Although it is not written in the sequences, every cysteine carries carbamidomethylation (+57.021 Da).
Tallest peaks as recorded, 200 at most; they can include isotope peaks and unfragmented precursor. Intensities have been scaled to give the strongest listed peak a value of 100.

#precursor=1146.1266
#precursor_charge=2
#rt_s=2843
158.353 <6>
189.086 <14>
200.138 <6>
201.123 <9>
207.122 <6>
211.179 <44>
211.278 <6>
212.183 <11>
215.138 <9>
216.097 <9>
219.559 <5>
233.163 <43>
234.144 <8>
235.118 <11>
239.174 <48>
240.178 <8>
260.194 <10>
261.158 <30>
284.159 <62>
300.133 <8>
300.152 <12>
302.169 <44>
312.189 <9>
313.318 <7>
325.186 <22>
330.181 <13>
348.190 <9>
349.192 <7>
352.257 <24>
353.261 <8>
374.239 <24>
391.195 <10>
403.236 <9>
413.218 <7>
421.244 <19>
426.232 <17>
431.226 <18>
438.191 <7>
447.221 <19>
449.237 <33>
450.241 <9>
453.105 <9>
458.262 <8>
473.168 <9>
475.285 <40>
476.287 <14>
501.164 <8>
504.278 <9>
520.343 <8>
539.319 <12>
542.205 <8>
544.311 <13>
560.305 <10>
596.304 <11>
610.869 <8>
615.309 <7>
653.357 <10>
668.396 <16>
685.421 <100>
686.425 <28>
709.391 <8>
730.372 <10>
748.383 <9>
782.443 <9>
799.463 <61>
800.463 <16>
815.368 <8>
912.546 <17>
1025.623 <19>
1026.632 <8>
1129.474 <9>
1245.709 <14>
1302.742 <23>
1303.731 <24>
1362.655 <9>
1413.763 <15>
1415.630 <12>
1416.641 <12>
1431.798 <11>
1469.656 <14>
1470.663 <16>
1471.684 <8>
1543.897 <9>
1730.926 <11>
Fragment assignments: 260.194 is y2 +LK, 374.239 is y3 +N, 475.285 is y4 +T, 685.421 is y6 +PI, 799.463 is y7 +N, 912.546 is y8 +I, 1025.623 is y9 +L, 1245.709 is y11 +GY, 1302.742 is y12 +G, 189.086 is b2 +TS, 302.169 is b3 +I, 449.237 is b4 +F, 748.383 is b7 +IAD, 458.262 is y4-NH3, 668.396 is y6-NH3, 782.443 is y7-NH3, 1413.763 is y13-NH3, 284.159 is b3-H2O, 431.226 is b4-H2O, 544.311 is b5-H2O, 730.372 is b7-H2O, 421.244 is a4, 201.123 is internal SI, 215.138 is internal IT, 216.097 is internal TN, 233.163 is internal IF-CO, 261.158 is internal IF, 300.152 is internal IAD, 312.189 is internal PIT, 325.186 is internal INP, 330.181 is internal SIF-H2O, 348.190 is internal SIF, 391.195 is internal GGYL, 426.232 is internal NPIT, 447.221 is internal FIAD, 504.278 is internal YLIN, 539.319 is internal PITNL, 450.241 is b4 M+1, 476.287 is y4 M+1, 686.425 is y6 M+1, 800.463 is y7 M+1, 1026.632 is y9 M+1
Putative peptide: TSIFIADIQGGYLINPITNLK, 0.99
Molecular formula: C106H171N25O31
Monoisotopic mass: 2290.2573 Da
Intensity explained: 65%
Bond coverage: 13 of 20
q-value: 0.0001
Protein match: RemB (remB, A5FJC9)
Order not shown by the fragments: T1-S2, I5-D7, I8-Q9, G11-Y12, P16-I17, L20-K21

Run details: Species sampled: Flavobacterium johnsoniae UW101. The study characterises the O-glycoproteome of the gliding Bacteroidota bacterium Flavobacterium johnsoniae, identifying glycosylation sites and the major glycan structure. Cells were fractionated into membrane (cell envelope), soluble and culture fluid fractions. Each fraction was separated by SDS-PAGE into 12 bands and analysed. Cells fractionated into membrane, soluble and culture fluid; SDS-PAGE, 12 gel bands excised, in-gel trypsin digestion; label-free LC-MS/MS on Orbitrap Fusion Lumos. Sample details: strain: UW101; material: soluble fraction; extract: SDS-PAGE gel bands, trypsin digest. The digesting enzyme was trypsin. The data come from Orbitrap Fusion Lumos.